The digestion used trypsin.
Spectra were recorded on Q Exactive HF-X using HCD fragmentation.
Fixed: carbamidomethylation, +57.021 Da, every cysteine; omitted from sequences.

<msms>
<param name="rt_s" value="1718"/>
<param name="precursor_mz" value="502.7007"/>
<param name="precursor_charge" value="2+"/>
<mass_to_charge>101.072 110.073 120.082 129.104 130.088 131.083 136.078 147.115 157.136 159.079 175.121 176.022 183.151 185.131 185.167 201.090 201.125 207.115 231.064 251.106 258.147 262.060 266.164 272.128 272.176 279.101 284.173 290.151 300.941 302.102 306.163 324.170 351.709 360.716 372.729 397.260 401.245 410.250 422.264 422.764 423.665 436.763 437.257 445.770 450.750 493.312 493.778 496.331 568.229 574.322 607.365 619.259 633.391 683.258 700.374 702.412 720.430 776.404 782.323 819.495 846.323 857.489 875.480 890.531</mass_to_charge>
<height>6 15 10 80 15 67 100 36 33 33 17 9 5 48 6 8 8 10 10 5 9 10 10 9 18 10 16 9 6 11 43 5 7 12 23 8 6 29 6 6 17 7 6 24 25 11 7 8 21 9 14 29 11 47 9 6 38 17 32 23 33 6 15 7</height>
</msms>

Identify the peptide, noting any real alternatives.
SAYDM[+15.9949]DMR
Confidence: very high

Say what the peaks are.
175.121 = y1 +R, 306.163 = y2 +M, 568.229 = y4 +M[+15.9949]D, 683.258 = y5 +D, 846.323 = y6 +Y, 423.665 = y6 2+, 159.079 = b2 +SA, 619.259 = y5-CH4SO, 782.323 = y6-CH4SO, 131.083 = a2, 136.078 = imm. Y

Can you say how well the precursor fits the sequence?
Calculation gives m/z 502.6942, hence an error of +12.9 ppm.